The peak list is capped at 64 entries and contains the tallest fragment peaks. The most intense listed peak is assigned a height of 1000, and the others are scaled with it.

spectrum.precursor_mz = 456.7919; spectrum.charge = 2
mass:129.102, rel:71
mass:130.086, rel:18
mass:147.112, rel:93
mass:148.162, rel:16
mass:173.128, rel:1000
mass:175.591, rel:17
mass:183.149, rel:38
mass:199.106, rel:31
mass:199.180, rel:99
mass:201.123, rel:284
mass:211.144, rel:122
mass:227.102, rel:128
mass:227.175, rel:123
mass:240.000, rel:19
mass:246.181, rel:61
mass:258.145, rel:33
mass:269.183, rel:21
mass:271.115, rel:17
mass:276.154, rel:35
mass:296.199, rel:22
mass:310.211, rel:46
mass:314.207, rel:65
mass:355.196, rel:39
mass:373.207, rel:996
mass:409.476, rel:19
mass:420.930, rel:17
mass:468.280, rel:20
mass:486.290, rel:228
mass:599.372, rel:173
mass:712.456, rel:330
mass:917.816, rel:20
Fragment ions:
y1 +K 147.112
y2 +E 276.154
y3 +P 373.207
y4 +L 486.290
y5 +L 599.372
y6 +L 712.456
b2 +SL 201.123
b3 +L 314.207
y1-H2O 129.102
y1-NH3 130.086
y2-H2O 258.145
y3-H2O 355.196
y4-H2O 468.280
b3-H2O 296.199
a2 173.128
int LP-CO 183.149
int PE-CO 199.106
int LL-CO 199.180
int LP 211.144
int PE 227.102
int LL 227.175
Proposed sequence: SLLLLPEK
Assignment confidence: very strong
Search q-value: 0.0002 | Measured neutral mass: 911.569 Da | Residues whose order the peaks leave open: S1-L2

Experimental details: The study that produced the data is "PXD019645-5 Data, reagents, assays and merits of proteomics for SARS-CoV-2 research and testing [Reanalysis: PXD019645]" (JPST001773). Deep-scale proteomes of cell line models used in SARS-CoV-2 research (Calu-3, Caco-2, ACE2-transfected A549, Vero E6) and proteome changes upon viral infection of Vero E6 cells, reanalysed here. Digest: trypsin. The measurements were made on Orbitrap Fusion Lumos.